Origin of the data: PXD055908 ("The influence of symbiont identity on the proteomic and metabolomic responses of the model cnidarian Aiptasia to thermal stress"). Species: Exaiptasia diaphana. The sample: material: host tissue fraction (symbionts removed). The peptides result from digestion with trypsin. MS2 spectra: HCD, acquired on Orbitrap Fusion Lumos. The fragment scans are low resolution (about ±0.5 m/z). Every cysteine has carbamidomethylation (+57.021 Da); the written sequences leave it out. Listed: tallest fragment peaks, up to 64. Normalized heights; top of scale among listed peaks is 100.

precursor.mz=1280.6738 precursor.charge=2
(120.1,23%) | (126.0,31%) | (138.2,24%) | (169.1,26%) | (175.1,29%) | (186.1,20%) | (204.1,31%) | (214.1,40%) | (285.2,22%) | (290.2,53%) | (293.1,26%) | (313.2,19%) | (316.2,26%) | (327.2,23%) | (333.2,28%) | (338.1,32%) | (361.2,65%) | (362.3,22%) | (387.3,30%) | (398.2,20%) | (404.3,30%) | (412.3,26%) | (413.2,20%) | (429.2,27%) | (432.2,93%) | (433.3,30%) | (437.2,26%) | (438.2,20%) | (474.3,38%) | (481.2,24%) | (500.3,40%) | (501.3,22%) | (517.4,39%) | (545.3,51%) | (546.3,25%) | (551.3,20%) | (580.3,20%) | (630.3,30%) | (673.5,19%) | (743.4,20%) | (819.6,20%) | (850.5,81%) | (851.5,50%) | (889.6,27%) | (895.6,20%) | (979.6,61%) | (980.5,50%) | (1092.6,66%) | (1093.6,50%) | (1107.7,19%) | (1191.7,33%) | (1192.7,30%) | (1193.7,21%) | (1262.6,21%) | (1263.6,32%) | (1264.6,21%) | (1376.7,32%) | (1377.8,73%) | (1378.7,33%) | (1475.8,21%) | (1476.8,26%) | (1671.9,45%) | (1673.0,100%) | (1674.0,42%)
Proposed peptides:
1. AAAFALQSEPVVNAVIEGNEIVYR - 0.99
Molecular formula: C115H182N30O36 | Theoretical neutral mass: 2559.3333 Da | Explained intensity: 49% | Cleavages seen: 16 of 23 | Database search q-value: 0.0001 | Observed mass: 2559.333 Da
Interpreted peaks: 120.1 [imm F], 175.1 [y(1)], 186.1 [a(3)], 214.1 [b(3)], 333.2 [a(4)], 338.1 [y(2)], 361.2 [b(4)], 362.3 [b(4) M+1], 404.3 [a(5)], 432.2 [b(5)], 433.3 [b(5) M+1], 437.2 [y(3)], 545.3 [b(6)], 546.3 [b(6) M+1], 673.5 [b(7)], 743.4 [b(8)-NH3], 850.5 [y(7)], 851.5 [y(7) M+1], 889.6 [b(9)], 979.6 [y(8)], 1092.6 [y(9)], 1093.6 [y(9) M+1], 1191.7 [y(10)], 1192.7 [y(10) M+1], 1262.6 [y(11)], 1376.7 [y(12)], 1475.8 [y(13)], 1671.9 [y(15)]